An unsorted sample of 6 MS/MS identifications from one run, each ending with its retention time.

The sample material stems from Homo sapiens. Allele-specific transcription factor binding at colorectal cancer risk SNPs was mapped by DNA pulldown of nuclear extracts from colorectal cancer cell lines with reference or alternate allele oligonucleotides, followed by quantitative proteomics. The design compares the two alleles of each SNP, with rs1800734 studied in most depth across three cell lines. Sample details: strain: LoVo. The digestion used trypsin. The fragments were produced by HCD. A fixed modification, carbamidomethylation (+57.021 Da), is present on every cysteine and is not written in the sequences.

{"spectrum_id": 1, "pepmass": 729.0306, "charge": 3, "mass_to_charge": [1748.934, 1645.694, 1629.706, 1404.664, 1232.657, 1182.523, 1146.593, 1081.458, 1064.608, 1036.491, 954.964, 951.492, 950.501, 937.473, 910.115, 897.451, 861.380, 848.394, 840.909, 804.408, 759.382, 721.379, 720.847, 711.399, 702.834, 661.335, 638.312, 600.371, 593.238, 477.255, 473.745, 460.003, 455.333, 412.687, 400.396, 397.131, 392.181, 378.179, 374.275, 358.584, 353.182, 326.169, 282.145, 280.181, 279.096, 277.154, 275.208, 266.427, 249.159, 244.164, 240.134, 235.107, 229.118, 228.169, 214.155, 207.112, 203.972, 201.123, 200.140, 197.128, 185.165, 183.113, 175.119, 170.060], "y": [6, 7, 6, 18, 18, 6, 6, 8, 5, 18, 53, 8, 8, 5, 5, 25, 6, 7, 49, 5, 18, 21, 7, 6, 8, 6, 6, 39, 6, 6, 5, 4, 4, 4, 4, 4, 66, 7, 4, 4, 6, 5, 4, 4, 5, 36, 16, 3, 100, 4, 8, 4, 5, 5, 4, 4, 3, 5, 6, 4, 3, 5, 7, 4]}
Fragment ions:
275.208,y2
374.275,y3
600.371,y5
638.312,y10^2
1404.664,y11
702.834,y11^2
759.382,y12^2
840.909,y13^2
897.451,y14^2
954.964,y15^2
1036.491,y16^2
277.154,b2
392.181,b3
711.399,y6-18
249.159,a2
201.123,int. DL-28
228.169,int. VK
229.118,int. DL
279.096,int. YD
326.169,int. PEV
Top hit: LYDLYIEECEKEPEVKK, almost certain, 99%
Recorded at 61.5 min

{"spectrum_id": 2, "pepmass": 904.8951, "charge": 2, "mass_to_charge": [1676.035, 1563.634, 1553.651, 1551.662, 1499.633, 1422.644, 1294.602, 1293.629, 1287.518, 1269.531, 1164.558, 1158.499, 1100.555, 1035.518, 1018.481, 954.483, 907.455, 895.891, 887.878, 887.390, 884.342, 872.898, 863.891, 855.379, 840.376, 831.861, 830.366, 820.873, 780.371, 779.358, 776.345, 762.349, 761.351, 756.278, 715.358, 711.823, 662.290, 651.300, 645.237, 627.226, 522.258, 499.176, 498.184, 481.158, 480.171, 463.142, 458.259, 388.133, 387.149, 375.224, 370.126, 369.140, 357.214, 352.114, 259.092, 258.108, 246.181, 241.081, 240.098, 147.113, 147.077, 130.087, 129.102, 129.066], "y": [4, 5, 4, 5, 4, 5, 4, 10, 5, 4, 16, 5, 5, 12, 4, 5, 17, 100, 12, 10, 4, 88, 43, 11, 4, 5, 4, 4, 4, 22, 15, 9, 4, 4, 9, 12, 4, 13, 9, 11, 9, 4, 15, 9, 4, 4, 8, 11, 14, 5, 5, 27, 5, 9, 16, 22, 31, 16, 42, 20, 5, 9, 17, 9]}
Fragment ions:
147.113,y1
246.181,y2
375.224,y3
522.258,y4
651.300,y5
779.358,y6
907.455,y7
1035.518,y8
1164.558,y9
1422.644,y11
711.823,y11^2
776.345,y12^2
840.376,y13^2
258.108,b2
387.149,b3
645.237,b5
1158.499,b9
1287.518,b10
129.102,y1-18
130.087,y1-17
357.214,y3-18
458.259,y4-64
715.358,y6-64
761.351,y6-18
1018.481,y8-17
1100.555,y9-64
831.861,y13-17^2
240.098,b2-18
241.081,b2-17
369.140,b3-18
370.126,b3-17
498.184,b4-18
627.226,b5-18
756.278,b6-18
1269.531,b10-18
872.898,parent-64^2
895.891,parent-18^2
259.092,int. EE
388.133,int. EEE
Top hit: EQEEEEQKQEM(ox)EVK, almost certain, 99%
Recorded at 10.8 min

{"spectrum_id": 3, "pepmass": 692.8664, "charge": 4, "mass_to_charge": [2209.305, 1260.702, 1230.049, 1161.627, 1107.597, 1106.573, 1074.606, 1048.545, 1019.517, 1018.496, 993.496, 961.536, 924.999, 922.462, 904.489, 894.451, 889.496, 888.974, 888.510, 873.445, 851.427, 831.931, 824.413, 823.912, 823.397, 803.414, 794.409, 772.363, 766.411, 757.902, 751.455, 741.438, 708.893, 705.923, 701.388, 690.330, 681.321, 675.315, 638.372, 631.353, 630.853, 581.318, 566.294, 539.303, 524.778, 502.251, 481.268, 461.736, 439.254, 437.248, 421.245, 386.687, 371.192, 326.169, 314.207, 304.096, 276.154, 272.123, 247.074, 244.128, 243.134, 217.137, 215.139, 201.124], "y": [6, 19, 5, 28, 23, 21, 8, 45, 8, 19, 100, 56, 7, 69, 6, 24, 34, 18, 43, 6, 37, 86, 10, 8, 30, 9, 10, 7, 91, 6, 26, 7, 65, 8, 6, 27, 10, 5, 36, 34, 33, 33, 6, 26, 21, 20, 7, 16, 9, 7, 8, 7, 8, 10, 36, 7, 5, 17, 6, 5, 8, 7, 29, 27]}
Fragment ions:
539.303,y4
638.372,y5
751.455,y6
888.510,y7
1048.545,y8
524.778,y8^2
1161.627,y9
581.318,y9^2
1260.702,y10
630.853,y10^2
708.893,y12^2
766.411,y13^2
831.931,y14^2
437.248,b4
566.294,b5
681.321,b6
794.409,b7
851.427,b8
922.462,b9
461.736,b9^2
993.496,b10
1106.573,b11
757.902,y13-17^2
201.124,int. SL
247.074,int. MD
272.123,int. DGV
304.096,int. MDG
371.192,int. DGVV
631.353,y10^2 iso1
Top hit: VSLHEDLGAALMDGVVLCHLVNHIR, almost certain, 99%
Recorded at 200.4 min

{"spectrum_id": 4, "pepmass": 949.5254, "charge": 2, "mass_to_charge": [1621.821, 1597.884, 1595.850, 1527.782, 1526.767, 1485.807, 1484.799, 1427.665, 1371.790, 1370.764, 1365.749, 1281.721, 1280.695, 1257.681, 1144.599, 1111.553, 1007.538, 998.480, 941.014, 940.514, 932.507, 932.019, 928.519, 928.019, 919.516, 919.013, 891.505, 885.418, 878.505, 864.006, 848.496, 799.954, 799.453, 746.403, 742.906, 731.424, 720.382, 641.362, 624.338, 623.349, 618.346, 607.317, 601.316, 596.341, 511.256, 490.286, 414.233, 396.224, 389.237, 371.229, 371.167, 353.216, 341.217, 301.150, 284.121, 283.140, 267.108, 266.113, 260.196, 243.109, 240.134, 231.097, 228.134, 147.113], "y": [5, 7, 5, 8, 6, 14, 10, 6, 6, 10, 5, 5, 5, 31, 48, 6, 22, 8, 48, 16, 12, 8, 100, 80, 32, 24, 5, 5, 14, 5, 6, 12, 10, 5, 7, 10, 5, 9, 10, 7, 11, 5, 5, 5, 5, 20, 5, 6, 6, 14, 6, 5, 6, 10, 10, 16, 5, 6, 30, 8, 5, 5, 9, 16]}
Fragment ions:
147.113,y1
260.196,y2
389.237,y3
490.286,y4
618.346,y5
731.424,y6
878.505,y7
1007.538,y8
1144.599,y9
1257.681,y10
1370.764,y11
1484.799,y12
742.906,y12^2
1597.884,y13
799.453,y13^2
301.150,b2
414.233,b3
641.362,b5
891.505,b7
1280.695,b10
371.229,y3-18
601.316,y5-17
283.140,b2-18
284.121,b2-17
396.224,b3-18
511.256,b4-17
623.349,b5-18
624.338,b5-17
746.403,b12-18^2
1621.821,b13-17
940.514,parent-18^2
941.014,parent-17^2
228.134,int. LN
231.097,int. TE
267.108,int. HE
341.217,int. LNL
799.954,y13^2 iso1
1485.807,y12 iso1
Top hit: (carb)-EKLNLLHEFLQTEIK, almost certain, 99%
Recorded at 182.9 min

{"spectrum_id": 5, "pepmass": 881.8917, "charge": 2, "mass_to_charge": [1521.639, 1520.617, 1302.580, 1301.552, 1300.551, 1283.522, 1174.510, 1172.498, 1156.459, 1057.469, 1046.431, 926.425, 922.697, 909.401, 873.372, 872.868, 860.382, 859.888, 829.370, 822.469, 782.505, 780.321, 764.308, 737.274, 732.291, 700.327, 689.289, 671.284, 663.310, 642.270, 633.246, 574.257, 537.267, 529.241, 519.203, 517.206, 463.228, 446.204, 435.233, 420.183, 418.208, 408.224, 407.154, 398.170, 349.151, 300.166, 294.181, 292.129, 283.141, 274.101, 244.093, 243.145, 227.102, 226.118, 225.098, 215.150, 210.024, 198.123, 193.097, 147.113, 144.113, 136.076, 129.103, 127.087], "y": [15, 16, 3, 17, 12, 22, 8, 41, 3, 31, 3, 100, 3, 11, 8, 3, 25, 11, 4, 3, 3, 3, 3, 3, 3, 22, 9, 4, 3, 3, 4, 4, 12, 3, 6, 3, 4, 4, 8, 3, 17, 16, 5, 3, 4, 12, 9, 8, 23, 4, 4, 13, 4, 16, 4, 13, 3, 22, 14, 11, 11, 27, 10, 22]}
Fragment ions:
147.113,y1
294.181,y2
408.224,y3
537.267,y4
700.327,y5
829.370,y6
926.425,y7
1057.469,y8
529.241,y8^2
1172.498,y9
1300.551,y10
1520.617,y12
243.145,b2
300.166,b3
463.228,b4
129.103,y1-18
909.401,y7-17
1283.522,y10-17
642.270,y10-17^2
226.118,b2-17
283.141,b3-17
446.204,b4-17
574.257,b5-17
689.289,b6-17
1046.431,b9-17
144.113,a1
215.150,a2
435.233,a4
873.372,parent-17^2
227.102,int. PE
244.093,int. QD
292.129,int. YQ
349.151,int. GYQ
407.154,int. YQD
633.246,int. PEYEN
780.321,int. PEYENF
136.076,Imm-Y
1301.552,y10 iso1
Top hit: (carb)-KAGYQDMPEYENFK, almost certain, 99%
Recorded at 65.9 min

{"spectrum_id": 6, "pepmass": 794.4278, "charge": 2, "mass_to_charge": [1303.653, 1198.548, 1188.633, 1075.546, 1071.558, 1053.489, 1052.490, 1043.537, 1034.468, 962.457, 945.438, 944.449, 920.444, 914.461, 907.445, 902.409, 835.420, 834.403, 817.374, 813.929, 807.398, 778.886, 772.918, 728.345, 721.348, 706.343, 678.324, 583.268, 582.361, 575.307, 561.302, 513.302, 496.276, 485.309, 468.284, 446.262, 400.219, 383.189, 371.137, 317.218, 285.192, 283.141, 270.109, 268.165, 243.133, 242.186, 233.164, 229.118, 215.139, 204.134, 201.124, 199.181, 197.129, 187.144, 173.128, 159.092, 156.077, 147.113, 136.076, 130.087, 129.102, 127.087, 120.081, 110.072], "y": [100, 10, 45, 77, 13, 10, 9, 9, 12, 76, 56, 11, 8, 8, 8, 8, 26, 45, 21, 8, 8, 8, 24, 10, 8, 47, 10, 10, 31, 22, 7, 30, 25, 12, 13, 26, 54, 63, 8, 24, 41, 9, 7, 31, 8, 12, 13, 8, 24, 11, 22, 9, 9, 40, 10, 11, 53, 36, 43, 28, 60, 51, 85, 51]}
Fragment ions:
147.113,y1
317.218,y3
446.262,y4
575.307,y5
706.343,y6
834.403,y7
962.457,y8
1075.546,y9
1188.633,y10
1303.653,y11
285.192,b2
400.219,b3
513.302,b4
130.087,y1-17
242.186,y2-18
817.374,y7-17
944.449,y8-18
945.438,y8-17
268.165,b2-17
383.189,b3-17
496.276,b4-17
129.102,a1
485.309,a4
201.124,int. DL-28
229.118,int. DL
Top hit: (carb)-IKDLLQQMEEGLK, almost certain, 99%
Recorded at 159.6 min